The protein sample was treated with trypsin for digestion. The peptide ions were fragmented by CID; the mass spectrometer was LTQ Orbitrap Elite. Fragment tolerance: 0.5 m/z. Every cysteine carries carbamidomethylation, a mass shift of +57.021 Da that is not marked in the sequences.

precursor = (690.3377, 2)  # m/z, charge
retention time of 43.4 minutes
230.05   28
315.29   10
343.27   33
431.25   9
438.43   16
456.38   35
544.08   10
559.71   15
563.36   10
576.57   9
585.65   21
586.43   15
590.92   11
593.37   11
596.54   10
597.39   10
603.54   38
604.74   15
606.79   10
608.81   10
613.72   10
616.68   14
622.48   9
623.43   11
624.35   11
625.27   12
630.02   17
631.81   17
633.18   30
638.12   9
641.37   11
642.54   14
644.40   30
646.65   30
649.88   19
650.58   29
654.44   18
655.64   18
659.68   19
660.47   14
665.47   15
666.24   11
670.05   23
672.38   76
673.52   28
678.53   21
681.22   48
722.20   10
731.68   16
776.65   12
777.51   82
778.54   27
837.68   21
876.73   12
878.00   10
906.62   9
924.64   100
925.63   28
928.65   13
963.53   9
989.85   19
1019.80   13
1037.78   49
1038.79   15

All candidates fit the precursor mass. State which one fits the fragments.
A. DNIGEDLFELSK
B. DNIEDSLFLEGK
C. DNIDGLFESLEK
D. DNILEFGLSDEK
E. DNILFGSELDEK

Chosen: E (DNILFGSELDEK).

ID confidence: 0.99
Peak assignments: 924.64 is y8, 777.51 is y7, 1037.78 is y9, 681.22 is prec-H2O++, 603.54 is b5, 456.38 is b4, 343.27 is b3, 633.18 is y11++ or y5, 925.63 is y8 iso1, 230.05 is b2, 778.54 is y7 iso1, 438.43 is b4-H2O, 604.74 is b5 iso1, 1038.79 is y9 iso1, 642.54 is b6-H2O, 876.73 is b8, 315.29 is a3